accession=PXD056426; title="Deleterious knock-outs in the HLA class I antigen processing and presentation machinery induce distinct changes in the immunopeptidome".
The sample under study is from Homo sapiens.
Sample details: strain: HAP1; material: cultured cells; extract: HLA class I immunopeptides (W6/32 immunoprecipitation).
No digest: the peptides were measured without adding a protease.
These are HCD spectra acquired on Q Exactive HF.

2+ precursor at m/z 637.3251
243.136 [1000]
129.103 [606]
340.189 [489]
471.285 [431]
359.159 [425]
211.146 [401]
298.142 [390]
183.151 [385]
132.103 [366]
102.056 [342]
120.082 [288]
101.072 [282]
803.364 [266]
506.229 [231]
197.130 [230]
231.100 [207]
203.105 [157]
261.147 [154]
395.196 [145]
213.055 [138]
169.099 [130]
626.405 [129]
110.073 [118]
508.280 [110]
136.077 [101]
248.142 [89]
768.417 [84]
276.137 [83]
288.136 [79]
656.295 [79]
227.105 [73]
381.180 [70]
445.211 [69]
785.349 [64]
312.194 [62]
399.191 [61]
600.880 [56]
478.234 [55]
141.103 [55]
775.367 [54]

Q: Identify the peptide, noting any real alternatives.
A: TEQFPAEPLEL (0.99)

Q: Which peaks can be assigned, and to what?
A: 101.072 imm(Q); 102.056 imm(E); 120.082 imm(F); 132.103 y1; 141.103 int PA-28; 169.099 int PA; 183.151 int PL-28; 203.105 a2; 211.146 int PL; 227.105 int EP; 231.100 b2; 243.136 y2-18; 248.142 int QF-28; 261.147 y2; 276.137 int QF; 298.142 int PAE; 340.189 int EPL; 359.159 b3; 395.196 int PAEP; 445.211 int FPAE; 471.285 y4; 478.234 a4; 506.229 b4; 508.280 int PAEPL; 768.417 y7; 775.367 a7; 785.349 b7-18; 803.364 b7

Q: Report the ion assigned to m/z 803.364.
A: m/z 803.364 = b7; the first 7 residues (TEQFPAE), charge 1+.

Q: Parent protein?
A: Transcription elongation factor SPT6 (SUPT6H, Q7KZ85), residues 559 to 569.

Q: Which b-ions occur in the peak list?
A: b2, b3, b4 and b7.

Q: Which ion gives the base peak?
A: The peak at m/z 243.136 is assigned to y2-18, which represents the last 2 residues (EL), charge 1+ after loss of water.